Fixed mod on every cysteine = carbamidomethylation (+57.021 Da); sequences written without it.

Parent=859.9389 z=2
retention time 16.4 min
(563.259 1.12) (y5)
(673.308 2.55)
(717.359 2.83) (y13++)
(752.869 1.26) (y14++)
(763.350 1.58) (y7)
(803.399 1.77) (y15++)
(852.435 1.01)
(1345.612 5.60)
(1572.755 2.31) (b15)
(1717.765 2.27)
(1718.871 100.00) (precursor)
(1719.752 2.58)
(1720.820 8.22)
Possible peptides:
#1 ITALNDKTVAEGTEEK | 90%
Molecular formula: C72H123N19O29
Calculated mass: 1717.8734 Da
Measured neutral mass: 1717.863 Da
Stretches of unproven order: L4-V9, A10-E11, G12-E15

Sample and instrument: Enzyme used for proteolysis: trypsin.